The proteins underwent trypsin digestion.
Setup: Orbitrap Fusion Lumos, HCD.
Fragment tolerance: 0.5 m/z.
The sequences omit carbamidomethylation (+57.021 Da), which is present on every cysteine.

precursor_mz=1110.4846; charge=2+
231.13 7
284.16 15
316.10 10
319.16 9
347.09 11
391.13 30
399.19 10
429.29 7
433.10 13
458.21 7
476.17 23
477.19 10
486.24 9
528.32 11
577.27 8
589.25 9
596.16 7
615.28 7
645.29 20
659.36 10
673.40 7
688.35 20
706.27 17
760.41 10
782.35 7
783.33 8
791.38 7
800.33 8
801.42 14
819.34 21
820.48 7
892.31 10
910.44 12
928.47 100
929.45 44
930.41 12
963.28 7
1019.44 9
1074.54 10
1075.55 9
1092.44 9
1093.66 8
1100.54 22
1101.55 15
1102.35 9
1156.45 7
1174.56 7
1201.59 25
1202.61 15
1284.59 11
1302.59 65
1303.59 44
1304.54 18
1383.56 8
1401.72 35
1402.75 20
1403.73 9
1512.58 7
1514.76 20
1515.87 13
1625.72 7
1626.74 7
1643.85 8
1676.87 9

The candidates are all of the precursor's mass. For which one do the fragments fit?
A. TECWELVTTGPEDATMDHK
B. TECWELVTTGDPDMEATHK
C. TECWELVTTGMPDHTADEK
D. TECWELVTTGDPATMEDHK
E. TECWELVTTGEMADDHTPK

Best fit: D
Looking at matched b and y ions, we get 15 for A, 14 for B, 12 for C, 18 for D and 13 for E.

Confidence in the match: 99%
Fragment annotation: {"284.16": "y2 +HK", "399.19": "y3 +D", "528.32": "y4 +E", "659.36": "y5 +M", "760.41": "y6 +T", "928.47": "y8 +PA", "1100.54": "y10 +GD", "1201.59": "y11 +T", "1302.59": "y12 +T", "1401.72": "y13 +V", "1514.76": "y14 +L", "1643.85": "y15 +E", "231.13": "b2 +TE", "391.13": "b3 +C", "577.27": "b4 +W", "706.27": "b5 +E", "819.34": "b6 +L", "1019.44": "b8 +VT", "910.44": "y8-H2O", "1284.59": "y12-H2O", "1383.56": "y13-H2O", "1625.72": "y15-H2O", "688.35": "b5-H2O", "801.42": "b6-H2O", "791.38": "a6", "820.48": "b6 iso1", "929.45": "y8 iso1", "1202.61": "y11 iso1", "1303.59": "y12 iso1", "1402.75": "y13 iso1", "1515.87": "y14 iso1"}